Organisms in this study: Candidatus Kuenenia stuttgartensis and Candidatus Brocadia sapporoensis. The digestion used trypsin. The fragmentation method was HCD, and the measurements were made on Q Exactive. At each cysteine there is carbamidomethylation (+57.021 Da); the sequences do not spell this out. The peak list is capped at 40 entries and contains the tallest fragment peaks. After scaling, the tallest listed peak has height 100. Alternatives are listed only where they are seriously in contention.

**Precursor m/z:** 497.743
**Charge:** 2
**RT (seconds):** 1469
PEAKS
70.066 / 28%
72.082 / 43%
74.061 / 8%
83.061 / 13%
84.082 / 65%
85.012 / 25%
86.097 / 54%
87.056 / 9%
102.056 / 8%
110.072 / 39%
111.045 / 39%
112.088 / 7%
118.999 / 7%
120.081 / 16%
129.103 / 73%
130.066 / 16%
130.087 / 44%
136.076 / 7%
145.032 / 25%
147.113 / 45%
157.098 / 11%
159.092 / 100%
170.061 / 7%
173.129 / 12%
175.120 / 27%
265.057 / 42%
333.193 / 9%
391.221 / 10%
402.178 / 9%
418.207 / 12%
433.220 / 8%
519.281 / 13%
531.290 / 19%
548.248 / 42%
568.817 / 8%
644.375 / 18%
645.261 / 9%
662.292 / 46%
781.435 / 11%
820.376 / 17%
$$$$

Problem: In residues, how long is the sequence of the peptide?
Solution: Peptide length = 7 residues.

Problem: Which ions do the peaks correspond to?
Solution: 147.113: y1 +K | 333.193: y2 +W | 433.220: b3 +RFE | 548.248: b4 +D | 662.292: b5 +N | 129.103: y1-18 | 130.087: y1-17 | 645.261: b5-17 | 84.082: immonium K-17 | 87.056: immonium N | 102.056: immonium E | 112.088: immonium R-17 | 120.081: immonium F | 159.092: immonium W

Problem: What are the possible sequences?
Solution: RFEDNWK (0.99)

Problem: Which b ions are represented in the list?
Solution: b3, b4 and b5.

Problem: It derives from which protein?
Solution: Nitrite oxidoreductase subunit A (narG, Q1PZD8, Kuenenia stuttgartiensis), residues 753 to 759.

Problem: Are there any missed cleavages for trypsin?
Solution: Total missed: 1 (after R1).